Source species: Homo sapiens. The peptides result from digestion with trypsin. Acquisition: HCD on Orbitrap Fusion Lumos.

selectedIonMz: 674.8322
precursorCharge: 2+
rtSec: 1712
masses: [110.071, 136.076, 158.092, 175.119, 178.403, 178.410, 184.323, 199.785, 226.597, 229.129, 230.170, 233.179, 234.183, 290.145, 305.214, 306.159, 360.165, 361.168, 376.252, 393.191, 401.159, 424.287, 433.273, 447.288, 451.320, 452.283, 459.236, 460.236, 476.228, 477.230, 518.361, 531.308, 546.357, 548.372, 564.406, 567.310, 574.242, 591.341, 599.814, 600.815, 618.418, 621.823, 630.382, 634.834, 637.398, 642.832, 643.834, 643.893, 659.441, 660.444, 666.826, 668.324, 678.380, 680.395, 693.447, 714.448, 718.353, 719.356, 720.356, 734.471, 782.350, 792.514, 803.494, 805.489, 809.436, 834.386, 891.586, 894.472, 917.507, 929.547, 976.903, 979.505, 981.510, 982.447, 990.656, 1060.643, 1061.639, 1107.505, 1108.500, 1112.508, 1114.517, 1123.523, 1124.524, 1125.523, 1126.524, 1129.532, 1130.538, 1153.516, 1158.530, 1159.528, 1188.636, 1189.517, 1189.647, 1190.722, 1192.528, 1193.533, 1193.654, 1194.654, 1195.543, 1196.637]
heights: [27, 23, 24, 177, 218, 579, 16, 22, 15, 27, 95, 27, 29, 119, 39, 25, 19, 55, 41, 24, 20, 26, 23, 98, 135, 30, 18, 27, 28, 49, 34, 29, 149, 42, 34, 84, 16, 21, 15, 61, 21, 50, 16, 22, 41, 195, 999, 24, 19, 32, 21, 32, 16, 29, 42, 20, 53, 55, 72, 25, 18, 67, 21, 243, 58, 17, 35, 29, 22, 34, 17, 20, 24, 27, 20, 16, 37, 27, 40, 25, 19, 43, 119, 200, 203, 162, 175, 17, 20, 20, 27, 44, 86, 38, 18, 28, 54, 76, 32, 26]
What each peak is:
  175.119 y1
  306.159 y2
  393.191 y3
  782.350 y6
  452.283 b1
  567.310 b2
  680.395 b3
  809.436 b4
  158.092 y1-NH3
  476.228 y4-CH4SO
  718.353 y6-CH4SO
  979.505 b6-CH4SO
  424.287 a1
  642.832 prec-CH4SO 2+
  305.214 cleaved tag
Proposed sequence: (+304.21)-FDIEM(+15.99)SMR (high)
Theoretical neutral mass: 1347.6487 Da | Precursor error: +0.8 ppm | Cleavages seen: 7 of 7 | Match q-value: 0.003 | Protein: Neurolysin, mitochondrial (NLN, Q9BYT8) | Protein's organism: Homo sapiens | Stretches of unproven order: none